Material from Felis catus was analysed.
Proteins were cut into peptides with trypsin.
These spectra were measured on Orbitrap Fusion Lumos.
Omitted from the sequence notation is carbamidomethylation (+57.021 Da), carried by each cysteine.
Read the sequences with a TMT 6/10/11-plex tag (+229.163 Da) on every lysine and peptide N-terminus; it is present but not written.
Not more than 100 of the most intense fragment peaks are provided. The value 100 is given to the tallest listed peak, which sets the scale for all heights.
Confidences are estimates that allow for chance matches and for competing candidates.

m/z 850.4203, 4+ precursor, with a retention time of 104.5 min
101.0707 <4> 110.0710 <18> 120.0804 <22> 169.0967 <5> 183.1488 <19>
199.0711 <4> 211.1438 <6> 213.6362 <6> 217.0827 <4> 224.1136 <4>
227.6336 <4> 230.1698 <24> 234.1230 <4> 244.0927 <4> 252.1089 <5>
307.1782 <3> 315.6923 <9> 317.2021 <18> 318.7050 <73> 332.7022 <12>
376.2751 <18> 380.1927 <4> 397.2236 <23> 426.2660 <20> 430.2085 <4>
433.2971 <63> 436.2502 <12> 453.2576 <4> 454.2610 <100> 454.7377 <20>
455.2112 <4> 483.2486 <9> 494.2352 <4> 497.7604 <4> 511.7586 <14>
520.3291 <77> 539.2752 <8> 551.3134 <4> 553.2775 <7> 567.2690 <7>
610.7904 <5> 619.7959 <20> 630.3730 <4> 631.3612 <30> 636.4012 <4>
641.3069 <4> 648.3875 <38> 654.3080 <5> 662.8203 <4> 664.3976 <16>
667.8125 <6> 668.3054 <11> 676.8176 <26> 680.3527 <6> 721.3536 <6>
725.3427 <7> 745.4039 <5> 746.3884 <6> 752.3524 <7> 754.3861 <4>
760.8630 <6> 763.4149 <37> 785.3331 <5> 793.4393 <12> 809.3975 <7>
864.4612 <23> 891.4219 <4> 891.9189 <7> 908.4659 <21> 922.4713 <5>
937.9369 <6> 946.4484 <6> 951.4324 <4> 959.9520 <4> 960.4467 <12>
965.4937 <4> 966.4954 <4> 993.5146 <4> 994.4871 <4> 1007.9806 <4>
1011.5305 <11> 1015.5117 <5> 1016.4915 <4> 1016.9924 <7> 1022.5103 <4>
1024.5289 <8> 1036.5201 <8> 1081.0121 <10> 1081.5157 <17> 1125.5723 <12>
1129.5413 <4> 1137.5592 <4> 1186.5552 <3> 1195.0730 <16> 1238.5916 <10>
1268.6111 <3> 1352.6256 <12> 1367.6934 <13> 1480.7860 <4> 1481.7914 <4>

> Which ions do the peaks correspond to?
  376.2751 y1 +K
  433.2971 y2 +G
  520.3291 y3 +S
  648.3875 y4 +Q
  763.4149 y5 +D
  864.4612 y6 +T
  1011.5305 y7 +F
  1125.5723 y8 +N
  1367.6934 y10 +EL
  1480.7860 y11 +I
  317.2021 b1 +S
  454.2610 b2 +H
  227.6336 b2^2
  551.3134 b3 +P
  664.3976 b4 +I
  332.7022 b4^2
  793.4393 b5 +E
  397.2236 b5^2
  908.4659 b6 +D
  454.7377 b6^2
  965.4937 b7 +G
  483.2486 b7^2
  1022.5103 b8 +G
  511.7586 b8^2
  1238.5916 b10 +TD
  619.7959 b10^2
  1352.6256 b11 +N
  676.8176 b11^2
  725.3427 b12^2 +P
  760.8630 b13^2 +A
  891.4219 b15^2 +FN
  959.9520 b16^2 +H
  1016.4915 b17^2 +I
  1081.0121 b18^2 +E
  1137.5592 b19^2 +L
  960.4467 b24^3
  630.3730 y4-18
  631.3612 y4-17
  315.6923 y4-18^2
  745.4039 y5-18
  746.3884 y5-17
  993.5146 y7-18
  497.7604 y7-17^2
  966.4954 y15-18^2
  1015.5117 y16-17^2
  436.2502 b2-18
  553.2775 b9-18^2
  610.7904 b10-18^2
  667.8125 b11-18^2
  668.3054 b11-17^2
  752.3524 b13-17^2
  951.4324 b16-17^2
  1007.9806 b17-17^2
  426.2660 a2
  636.4012 a4
  169.0967 internal-PA
  183.1488 internal-PI-28
  199.0711 internal-TD-18
  211.1438 internal-PI
  217.0827 internal-TD
  224.1136 internal-NH-28
  244.0927 internal-DQ
  252.1089 internal-NH
  380.1927 internal-HIE
  430.2085 internal-NPAF
  455.2112 internal-PIED
  494.2352 internal-NHIE
  567.2690 internal-PAFNH
  680.3527 internal-PAFNHI
  101.0707 Imm-Q
  110.0710 Imm-H
  120.0804 Imm-F
  230.1698 cleaved tag
  891.9189 b15^2 iso1
  1016.9924 b17^2 iso1
  1081.5157 b18^2 iso1
  1481.7914 y11 iso1

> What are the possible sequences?
SHPIEDGGTDNPAFNHIELNFTDQSGK - 99%

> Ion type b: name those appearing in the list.
b1, b2, b3, b4, b5, b6, b7, b8, b10, b11, b12, b13, b15, b16, b17, b18, b19 and b24.

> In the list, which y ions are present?
y1, y2, y3, y4, y5, y6, y7, y8, y10 and y11.

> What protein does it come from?
Sodium-coupled monocarboxylate transporter 1 (SLC5A8, A0ABI7Y6W7), residues 579 to 605.